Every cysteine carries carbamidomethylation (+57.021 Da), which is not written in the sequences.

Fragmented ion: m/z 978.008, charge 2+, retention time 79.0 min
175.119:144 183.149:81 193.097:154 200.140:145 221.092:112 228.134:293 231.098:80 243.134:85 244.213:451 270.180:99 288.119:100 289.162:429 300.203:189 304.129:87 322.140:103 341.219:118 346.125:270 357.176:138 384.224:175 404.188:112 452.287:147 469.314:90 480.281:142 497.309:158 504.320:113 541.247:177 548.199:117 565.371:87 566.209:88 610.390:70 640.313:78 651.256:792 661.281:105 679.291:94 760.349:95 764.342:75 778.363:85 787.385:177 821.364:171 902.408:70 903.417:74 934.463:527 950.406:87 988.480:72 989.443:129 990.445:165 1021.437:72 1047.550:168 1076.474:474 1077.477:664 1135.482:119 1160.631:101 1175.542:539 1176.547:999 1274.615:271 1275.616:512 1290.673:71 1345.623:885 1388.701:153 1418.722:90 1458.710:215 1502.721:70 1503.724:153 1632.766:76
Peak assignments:
- 651.256: y5
- 764.342: y6
- 821.364: y7
- 950.406: y8
- 1021.437: y9
- 1135.482: y10
- 1345.623: y12
- 1458.710: y13
- 270.180: b3
- 384.224: b4
- 497.309: b5
- 610.390: b6
- 480.281: b5-NH3
- 469.314: a5
- 341.219: internal LNI
Best hit: GVLNILPINAEGLPCCSK - 0.99
Formula: C84H143N23O26S2
Monoisotopic mass: 1954.0016 Da
Matched intensity: 25%
Backbone bonds with an ion: 10 of 17
Species: Entamoeba histolytica
Neutral mass: 1954.001 Da
Order taken from the database: G1-L3, P7-I8, P14-K18

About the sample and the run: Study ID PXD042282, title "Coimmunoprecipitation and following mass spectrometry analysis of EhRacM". Species of origin: Entamoeba histolytica HM-1:IMSS. The sample: strain: HM-1:IMSS; material: trophozoites; genotype: empty vector (pEhEx-HA mock); treatment: DSP crosslinking; medium: BIS medium; extract: anti-HA co-immunoprecipitation eluate. Peptides were generated by digestion with trypsin. Instrument = Orbitrap Fusion Lumos.